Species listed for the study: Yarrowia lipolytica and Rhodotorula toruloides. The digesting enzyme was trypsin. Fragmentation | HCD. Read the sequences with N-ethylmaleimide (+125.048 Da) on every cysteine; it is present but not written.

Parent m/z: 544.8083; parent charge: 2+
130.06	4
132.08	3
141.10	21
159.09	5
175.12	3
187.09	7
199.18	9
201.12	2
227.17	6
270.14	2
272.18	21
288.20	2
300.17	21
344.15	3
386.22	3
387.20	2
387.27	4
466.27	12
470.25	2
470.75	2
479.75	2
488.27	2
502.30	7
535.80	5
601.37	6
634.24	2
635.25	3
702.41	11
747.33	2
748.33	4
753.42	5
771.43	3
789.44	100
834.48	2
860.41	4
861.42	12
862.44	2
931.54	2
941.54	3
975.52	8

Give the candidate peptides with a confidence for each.
LWSTVDVLR (prob. 99%)

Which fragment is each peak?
{"y(7)": 789.44, "b(2)": 300.17, "a(2)": 272.18, "y(6)": 702.41, "y(8)": 975.52, "y(4)": 502.30, "y(5)": 601.37, "imm W": 159.09, "precursor-H2O^2": 535.80, "y(3)": 387.27, "y(1)": 175.12, "y(7)-H2O": 771.43, "y(7)-H2O^2": 386.22, "int(TV)": 201.12, "y(8)^2": 488.27, "y(8)-NH3^2": 479.75, "b(3)": 387.20, "y(2)": 288.20}

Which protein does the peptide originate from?
Hydrolase (AAT19DRAFT_9016, A0A2T0AIW2, Rhodotorula toruloides), residues 345 to 353; the same sequence is also encoded elsewhere (other genes: 1).

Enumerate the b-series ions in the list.
b2 and b3.

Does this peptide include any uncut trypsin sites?
None.